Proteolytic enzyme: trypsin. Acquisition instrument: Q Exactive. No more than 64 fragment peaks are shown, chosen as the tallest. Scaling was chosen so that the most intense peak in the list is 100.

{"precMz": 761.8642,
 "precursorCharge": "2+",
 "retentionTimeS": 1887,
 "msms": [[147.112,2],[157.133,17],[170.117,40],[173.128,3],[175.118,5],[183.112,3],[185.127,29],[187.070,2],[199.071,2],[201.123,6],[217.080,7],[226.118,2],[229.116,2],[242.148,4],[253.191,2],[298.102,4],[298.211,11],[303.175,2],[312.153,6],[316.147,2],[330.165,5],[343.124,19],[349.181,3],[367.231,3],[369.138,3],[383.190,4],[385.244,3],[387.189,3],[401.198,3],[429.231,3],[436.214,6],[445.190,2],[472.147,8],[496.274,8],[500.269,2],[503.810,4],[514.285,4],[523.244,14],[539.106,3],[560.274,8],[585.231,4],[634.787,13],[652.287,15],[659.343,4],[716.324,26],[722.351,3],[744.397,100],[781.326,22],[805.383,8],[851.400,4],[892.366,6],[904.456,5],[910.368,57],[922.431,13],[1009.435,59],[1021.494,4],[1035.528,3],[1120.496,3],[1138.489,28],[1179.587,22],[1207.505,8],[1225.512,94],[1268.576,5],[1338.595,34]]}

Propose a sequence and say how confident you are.
1) AIISEVEEESSSSR - confident

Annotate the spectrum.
{"y11+": 1225.51, "y9+": 1009.44, "y8+": 910.37, "y12+": 1338.60, "b2+": 185.13, "y10+": 1138.49, "y7+": 781.33, "a2+": 157.13, "y6+": 652.29, "y5+": 523.24, "b3+": 298.21, "b5-H2O+": 496.27, "y11-H2O+": 1207.51, "internal-SE": 217.08, "y8-H2O+": 892.37, "internal-IS": 201.12, "y4+": 436.21, "internal-ISE-H2O": 312.15, "y1+": 175.12, "internal-ISE": 330.17, "b5+": 514.29, "b4+": 385.24, "internal-IS-CO": 173.13, "b4-H2O+": 367.23, "y3+": 349.18, "internal-IS-H2O": 183.11, "internal-ISEV": 429.23, "internal-EV": 229.12, "internal-SEVE": 445.19, "internal-SEV": 316.15, "internal-SE-H2O": 199.07}

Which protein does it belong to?
Protein BOBBER 1 (BOB1, Q9LV09), residues 2 to 15 (shared; other genes: 1).

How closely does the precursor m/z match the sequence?
Error -1.3 ppm vs. calculated m/z 761.8652.

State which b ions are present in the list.
b2, b3, b4 and b5.

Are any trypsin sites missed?
There are none.